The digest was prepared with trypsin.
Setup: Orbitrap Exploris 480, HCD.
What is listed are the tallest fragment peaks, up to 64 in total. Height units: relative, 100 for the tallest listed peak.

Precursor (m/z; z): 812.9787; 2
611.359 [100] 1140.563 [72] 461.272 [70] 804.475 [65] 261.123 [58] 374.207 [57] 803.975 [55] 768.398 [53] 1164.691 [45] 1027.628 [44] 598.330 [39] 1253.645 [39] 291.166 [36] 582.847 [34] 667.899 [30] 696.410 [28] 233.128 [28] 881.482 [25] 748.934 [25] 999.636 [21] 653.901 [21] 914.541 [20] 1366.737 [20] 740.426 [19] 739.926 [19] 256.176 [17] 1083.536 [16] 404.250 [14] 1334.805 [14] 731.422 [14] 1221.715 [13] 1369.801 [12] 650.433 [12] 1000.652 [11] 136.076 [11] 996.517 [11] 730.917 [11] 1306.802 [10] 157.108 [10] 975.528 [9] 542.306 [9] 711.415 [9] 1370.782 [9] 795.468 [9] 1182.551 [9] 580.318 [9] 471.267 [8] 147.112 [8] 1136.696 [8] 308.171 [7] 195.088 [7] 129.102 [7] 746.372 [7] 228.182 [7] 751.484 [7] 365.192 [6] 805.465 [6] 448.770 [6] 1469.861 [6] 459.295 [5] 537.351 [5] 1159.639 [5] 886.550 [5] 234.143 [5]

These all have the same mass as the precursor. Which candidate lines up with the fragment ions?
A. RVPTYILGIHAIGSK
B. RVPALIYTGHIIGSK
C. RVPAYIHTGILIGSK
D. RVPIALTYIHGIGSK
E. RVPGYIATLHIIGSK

D, namely RVPIALTYIHGIGSK. Matched b and y ions per candidate: 12 for A, 17 for B, 12 for C, 23 for D and 12 for E.

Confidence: 99%
Annotation: {"y1-H2O": 129.102, "imm. Y": 136.076, "y1": 147.112, "int(HG)": 195.088, "a2": 228.182, "y2": 234.143, "b2": 256.176, "y3": 291.166, "int(IHG)": 308.171, "int(HGIG)": 365.192, "y4": 404.250, "b8-H2O^2": 448.770, "y5": 461.272, "b5": 537.351, "b10^2": 582.847, "y6": 598.330, "b11^2": 611.359, "b6": 650.433, "b12^2": 667.899, "b13^2": 696.410, "y7": 711.415, "b14-H2O^2": 730.917, "b14-H2O^2+i": 731.422, "b14^2": 739.926, "b14^2+i": 740.426, "b7": 751.484, "parent-H2O^2": 803.975, "parent-H2O^2+i": 804.475, "a8": 886.550, "b8": 914.541, "y9": 975.528, "a9": 999.636, "b9": 1027.628, "a10": 1136.696, "y11": 1159.639, "b10": 1164.691, "b11": 1221.715, "a12": 1306.802, "b12": 1334.805}